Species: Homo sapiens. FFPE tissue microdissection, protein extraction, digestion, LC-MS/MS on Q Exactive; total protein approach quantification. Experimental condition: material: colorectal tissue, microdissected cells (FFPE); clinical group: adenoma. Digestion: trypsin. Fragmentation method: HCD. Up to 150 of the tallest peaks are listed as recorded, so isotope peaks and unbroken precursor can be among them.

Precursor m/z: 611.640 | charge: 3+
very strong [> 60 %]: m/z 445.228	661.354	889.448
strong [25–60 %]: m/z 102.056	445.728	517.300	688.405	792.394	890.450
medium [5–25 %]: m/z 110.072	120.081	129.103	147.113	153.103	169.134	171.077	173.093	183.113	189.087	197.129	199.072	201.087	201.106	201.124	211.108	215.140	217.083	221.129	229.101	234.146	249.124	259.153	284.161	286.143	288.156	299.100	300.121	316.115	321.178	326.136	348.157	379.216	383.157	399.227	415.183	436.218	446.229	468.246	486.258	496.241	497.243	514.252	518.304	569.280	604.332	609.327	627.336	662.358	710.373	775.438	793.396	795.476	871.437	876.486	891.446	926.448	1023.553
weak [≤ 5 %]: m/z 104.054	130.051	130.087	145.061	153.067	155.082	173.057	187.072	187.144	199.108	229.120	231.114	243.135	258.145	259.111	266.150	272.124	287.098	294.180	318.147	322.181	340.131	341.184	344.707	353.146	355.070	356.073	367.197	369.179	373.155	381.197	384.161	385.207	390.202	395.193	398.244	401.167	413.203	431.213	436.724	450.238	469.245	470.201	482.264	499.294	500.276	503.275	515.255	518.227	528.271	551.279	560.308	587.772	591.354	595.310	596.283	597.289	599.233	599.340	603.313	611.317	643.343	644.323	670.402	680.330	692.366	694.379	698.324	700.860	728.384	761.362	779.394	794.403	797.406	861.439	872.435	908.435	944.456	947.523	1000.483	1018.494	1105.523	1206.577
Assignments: 147.11: y1 +K; 234.15: y2 +S; 321.18: y3 +S; 517.30: y5 +PV; 259.15: y5++; 604.33: y6 +S; 661.35: y7 +G; 792.39: y8 +M; 889.45: y9 +P; 445.23: y9++; 1018.49: y10 +E; 1105.52: y11 +S; 1206.58: y12 +T; 229.12: b2 +EV; 401.17: b4 +DG; 514.25: b5 +L; 627.34: b6 +L; 728.38: b7 +T; 944.46: b9 +SE; 129.10: y1-H2O; 130.09: y1-NH3; 499.29: y5-H2O; 500.28: y5-NH3; 643.34: y7-H2O; 644.32: y7-NH3; 871.44: y9-H2O; 436.22: y9-H2O++; 1000.48: y10-H2O; 211.11: b2-H2O; 326.14: b3-H2O; 383.16: b4-H2O; 496.24: b5-H2O; 609.33: b6-H2O; 710.37: b7-H2O; 797.41: b8-H2O; 926.45: b9-H2O; 102.06: a1; 201.12: a2; 486.26: a5; 599.34: a6; 145.06: internal-GS; 169.13: internal-PV-CO; 171.08: internal-TS-H2O; 173.06: internal-DG; 187.14: internal-LT-CO; 189.09: internal-TS; 197.13: internal-PV; 199.07: internal-SE-H2O; 201.11: internal-PM-CO; 215.14: internal-LT; 217.08: internal-SE; 229.10: internal-PM; 266.15: internal-SPV-H2O; 272.12: internal-VDG; 284.16: internal-SPV; 286.14: internal-DGL; 341.18: internal-GSPV; 373.16: internal-PMGS; 385.21: internal-VDGL; 399.23: internal-DGLL; 415.18: internal-TSEP; 431.21: internal-LTSE; 569.28: internal-PMGSPV; 104.05: imm. M; 322.18: y3 isotope; 384.16: b4-H2O isotope; 445.73: y9++ isotope; 446.23: y9++ 2nd isotope; 497.24: b5-H2O isotope; 515.26: b5 isotope; 518.30: y5 isotope; 662.36: y7 isotope; 793.40: y8 isotope; 794.40: y8 2nd isotope; 872.44: y9-H2O isotope; 890.45: y9 isotope; 891.45: y9 2nd isotope
Peptide: EVDGLLTSEPMGSPVSSK
Match confidence: 99%
Modifications: none | Formula: C77H129N19O30S | Theoretical neutral mass: 1831.8873 Da | Intensity explained: 67% | Cleavages seen: 14 of 17 | Protein match: Ataxin-2-like protein (ATXN2L, Q8WWM7) | Observed mass: 1831.898 Da